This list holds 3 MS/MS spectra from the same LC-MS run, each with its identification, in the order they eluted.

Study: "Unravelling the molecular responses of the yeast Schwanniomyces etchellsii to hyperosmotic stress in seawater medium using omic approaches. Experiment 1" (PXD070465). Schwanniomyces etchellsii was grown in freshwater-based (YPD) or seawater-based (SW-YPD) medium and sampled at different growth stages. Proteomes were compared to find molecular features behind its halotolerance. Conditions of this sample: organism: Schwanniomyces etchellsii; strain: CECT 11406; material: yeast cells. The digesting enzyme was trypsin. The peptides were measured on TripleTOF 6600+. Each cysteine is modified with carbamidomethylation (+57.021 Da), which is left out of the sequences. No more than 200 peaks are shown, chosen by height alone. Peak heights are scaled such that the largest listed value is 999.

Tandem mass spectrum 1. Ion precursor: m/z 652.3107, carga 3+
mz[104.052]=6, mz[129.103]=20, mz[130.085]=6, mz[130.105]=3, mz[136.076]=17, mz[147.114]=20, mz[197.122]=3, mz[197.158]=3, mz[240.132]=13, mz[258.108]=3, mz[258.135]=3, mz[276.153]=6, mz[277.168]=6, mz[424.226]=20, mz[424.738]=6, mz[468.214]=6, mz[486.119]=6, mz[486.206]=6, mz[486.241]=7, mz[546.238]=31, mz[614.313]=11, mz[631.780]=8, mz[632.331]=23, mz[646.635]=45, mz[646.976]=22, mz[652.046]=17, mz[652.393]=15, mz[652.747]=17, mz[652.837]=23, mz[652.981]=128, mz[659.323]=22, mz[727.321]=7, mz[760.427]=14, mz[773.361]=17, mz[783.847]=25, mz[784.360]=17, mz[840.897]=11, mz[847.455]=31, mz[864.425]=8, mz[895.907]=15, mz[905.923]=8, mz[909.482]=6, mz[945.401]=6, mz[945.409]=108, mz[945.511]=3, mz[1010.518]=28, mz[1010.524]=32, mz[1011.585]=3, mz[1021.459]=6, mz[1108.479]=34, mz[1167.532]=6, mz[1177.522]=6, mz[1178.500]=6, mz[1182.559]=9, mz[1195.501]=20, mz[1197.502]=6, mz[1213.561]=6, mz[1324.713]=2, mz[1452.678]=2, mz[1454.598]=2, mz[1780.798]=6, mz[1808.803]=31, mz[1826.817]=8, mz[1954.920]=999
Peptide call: MREELNGDYSKENIEK
How sure: secure, 99%
Lower-ranked matches: n/a
Molecular formula: C81H131N23O31S; Matched intensity: 78%; Cleavages seen: 10 of 15; Observed mass: 1953.910 Da; Stretches of unproven order: M1-E4, G7-D8, E12-N13
Interpreted peaks: [(104.052, "imm(M)"), (129.103, "y1-H2O"), (130.085, "y1-NH3"), (130.105, "y1-H2O isotope"), (136.076, "imm(Y)"), (147.114, "y1"), (276.153, "y2"), (424.226, "y7²⁺"), (546.238, "b4"), (614.313, "y5-H2O"), (632.331, "y5"), (646.635, "prec-NH3³⁺"), (659.323, "b5"), (760.427, "y6"), (773.361, "b6"), (783.847, "b13²⁺"), (847.455, "y7"), (895.907, "b15-H2O²⁺"), (945.409, "b8"), (1010.518, "y8"), (1108.479, "b9"), (1178.500, "b10-NH3"), (1182.559, "y10"), (1195.501, "b10"), (1808.803, "b15"), (1954.920, "prec")]

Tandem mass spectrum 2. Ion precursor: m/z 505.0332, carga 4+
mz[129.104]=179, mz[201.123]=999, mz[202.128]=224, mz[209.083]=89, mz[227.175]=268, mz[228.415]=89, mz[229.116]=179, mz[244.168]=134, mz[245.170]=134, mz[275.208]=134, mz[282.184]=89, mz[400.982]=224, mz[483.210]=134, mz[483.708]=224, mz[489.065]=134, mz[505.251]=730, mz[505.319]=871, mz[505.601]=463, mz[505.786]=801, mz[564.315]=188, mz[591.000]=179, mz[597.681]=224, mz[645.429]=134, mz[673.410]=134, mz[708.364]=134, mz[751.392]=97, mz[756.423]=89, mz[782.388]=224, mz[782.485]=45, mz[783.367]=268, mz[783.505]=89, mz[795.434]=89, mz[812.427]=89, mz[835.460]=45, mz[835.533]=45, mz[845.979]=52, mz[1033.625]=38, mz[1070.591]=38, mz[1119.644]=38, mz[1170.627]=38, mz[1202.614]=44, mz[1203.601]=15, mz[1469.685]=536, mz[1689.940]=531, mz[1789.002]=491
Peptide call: DLVTEDPSKHLHASIVKK
How sure: probable, 90%
Lower-ranked matches: n/a
Molecular formula: C89H149N25O28; Matched intensity: 29%; Cleavages seen: 5 of 17; Observed mass: 2016.104 Da; Stretches of unproven order: D1-L2, T4-L11, A13-V16
Interpreted peaks: [(129.104, "y1-H2O"), (201.123, "a2"), (202.128, "a2 isotope"), (229.116, "b2"), (275.208, "y2"), (645.429, "y6"), (782.485, "y7"), (1689.940, "y15"), (1789.002, "y16")]

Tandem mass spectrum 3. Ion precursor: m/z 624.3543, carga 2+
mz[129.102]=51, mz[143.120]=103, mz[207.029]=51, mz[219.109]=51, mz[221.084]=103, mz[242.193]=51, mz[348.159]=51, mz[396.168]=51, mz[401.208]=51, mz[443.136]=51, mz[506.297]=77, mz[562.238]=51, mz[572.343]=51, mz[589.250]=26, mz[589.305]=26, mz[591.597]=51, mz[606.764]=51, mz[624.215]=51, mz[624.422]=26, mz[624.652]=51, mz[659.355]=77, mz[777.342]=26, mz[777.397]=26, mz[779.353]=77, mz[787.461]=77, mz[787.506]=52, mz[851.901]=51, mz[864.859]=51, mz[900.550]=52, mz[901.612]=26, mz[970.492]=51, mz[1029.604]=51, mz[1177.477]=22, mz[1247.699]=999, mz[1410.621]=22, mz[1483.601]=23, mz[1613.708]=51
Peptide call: FAELKSPNTLK
How sure: probable, 90%
Lower-ranked matches: n/a
Molecular formula: C57H94N14O17; Matched intensity: 54%; Cleavages seen: 4 of 10; Observed mass: 1246.694 Da; Stretches of unproven order: F1-A2, K5-S6, P7-K11
Interpreted peaks: [(129.102, "y1-H2O"), (219.109, "b2"), (348.159, "b3"), (506.297, "y9-H2O²⁺"), (572.343, "y5"), (787.461, "y7"), (900.550, "y8"), (970.492, "b9-H2O"), (1029.604, "y9"), (1247.699, "prec")]